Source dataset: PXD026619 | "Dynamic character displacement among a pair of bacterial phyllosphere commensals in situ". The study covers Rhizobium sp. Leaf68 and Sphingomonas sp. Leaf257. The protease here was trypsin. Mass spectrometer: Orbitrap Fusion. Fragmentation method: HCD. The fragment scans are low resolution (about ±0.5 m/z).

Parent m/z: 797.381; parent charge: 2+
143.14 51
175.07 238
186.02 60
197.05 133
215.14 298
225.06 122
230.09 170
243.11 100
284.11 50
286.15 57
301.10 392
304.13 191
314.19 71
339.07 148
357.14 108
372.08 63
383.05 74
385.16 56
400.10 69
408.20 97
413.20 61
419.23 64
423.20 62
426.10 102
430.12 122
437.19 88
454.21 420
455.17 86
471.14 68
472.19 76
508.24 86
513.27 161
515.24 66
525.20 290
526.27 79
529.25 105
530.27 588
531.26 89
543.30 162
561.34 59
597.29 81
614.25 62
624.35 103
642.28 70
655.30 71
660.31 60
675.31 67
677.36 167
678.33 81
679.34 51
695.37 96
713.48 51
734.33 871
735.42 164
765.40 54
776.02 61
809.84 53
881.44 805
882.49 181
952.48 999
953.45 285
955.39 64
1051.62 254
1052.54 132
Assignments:
175.07,y1 +R
304.13,y2 +E
530.27,y4 +PE
677.36,y5 +F
734.33,y6 +G
881.44,y7 +F
952.48,y8 +A
1051.62,y9 +V
243.11,b2 +EI
357.14,b3 +N
472.19,b4 +D
543.30,b5 +A
642.28,b6 +V
713.48,b7 +A
286.15,y2-H2O
513.27,y4-NH3
660.31,y5-NH3
225.06,b2-H2O
454.21,b4-H2O
525.20,b5-H2O
624.35,b6-H2O
695.37,b7-H2O
215.14,a2
515.24,a5
614.25,a6
531.26,y4 iso1
678.33,y5 iso1
735.42,y6 iso1
882.49,y7 iso1
953.45,y8 iso1
1052.54,y9 iso1
Candidate sequences: {"EINDAVAFGFPEER": "99%"}
Intensity explained: 72%
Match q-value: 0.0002